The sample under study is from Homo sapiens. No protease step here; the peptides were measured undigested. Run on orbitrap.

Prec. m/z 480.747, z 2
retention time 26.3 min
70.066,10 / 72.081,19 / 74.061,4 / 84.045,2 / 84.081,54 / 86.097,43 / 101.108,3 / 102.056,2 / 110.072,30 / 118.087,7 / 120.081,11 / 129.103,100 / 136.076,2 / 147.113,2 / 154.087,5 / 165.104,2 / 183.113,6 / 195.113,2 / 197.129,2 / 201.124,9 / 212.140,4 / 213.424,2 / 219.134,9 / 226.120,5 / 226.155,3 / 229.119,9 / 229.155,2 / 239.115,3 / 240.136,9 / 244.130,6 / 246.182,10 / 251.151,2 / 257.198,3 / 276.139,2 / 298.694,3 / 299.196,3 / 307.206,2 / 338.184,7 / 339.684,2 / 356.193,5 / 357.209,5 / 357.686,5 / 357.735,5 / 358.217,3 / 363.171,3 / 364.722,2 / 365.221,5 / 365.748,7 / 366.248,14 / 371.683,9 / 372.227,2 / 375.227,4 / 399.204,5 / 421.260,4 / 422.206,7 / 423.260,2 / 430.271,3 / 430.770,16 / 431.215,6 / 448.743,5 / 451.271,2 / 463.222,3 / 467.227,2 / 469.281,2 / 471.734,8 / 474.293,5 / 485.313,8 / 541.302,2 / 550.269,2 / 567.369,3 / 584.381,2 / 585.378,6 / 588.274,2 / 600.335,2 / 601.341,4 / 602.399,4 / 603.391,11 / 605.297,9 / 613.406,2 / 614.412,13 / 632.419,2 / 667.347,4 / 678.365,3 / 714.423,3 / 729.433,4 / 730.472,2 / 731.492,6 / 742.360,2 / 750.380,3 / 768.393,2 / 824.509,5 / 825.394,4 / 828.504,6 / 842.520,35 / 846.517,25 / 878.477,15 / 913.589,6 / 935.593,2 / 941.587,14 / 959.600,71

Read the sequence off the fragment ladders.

The precursor m/z of 480.747 at charge 2+ translates to a neutral mass of 959.479 Da.

The y ions, taken from the C-terminus, build up from water plus a proton (19.018):
y1 118.087: +99.069 = V
y2 219.134: +101.047 = T
y3 356.193: +137.059 = H
y4 469.281: +113.088 = L/I
Remaining mass between the last y ion and MH+: 491.21 = an unread stretch

b ladder from the N-terminus, baseline proton = 1.007:
b2 276.139: +275.132 = a gap, perhaps F + Q, or K + M(+15.99)
b3 363.171: +87.032 = S
b5 605.297: +242.126 = a gap, perhaps E + L/I, or K + N
b6 742.360: +137.063 = H
Difference between MH+ less water and the last b ion: 200.12 = a gap, perhaps L/I + S, or T + V

Between the cleavages of b 363.171 and y 469.281, by the precursor mass: 129.04 = E

Combined: [gap 275.132]SELHTV. These steps give only the mass of each gap. Read L as L or I.

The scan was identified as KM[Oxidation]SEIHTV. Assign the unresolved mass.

KM[Oxidation] accounts for the 275.132 gap (calc. 275.130).
The peptide's calculated mass is 959.475 Da.

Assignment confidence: 99%
Annotation: 72.081 = immonium V, 74.061 = immonium T, 84.045 = immonium E-H2O, 84.081 = immonium K-NH3, 86.097 = immonium L/I, 101.108 = a1, 102.056 = immonium E, 110.072 = immonium H, 118.087 = y1, 201.124 = y2-H2O, 212.140 = b2-CH4SO, 219.134 = y2, 276.139 = b2, 338.184 = y3-H2O, 356.193 = y3, 363.171 = b3, 371.683 = b6^2, 422.206 = b7^2, 451.271 = y4-H2O, 467.227 = internal SEIH, 469.281 = y4, 471.734 = p-H2O^2, 541.302 = b5-CH4SO, 588.274 = b5-NH3, 605.297 = b5, 667.347 = y6-H2O, 742.360 = b6, 768.393 = y7-CH4SO, 825.394 = b7-H2O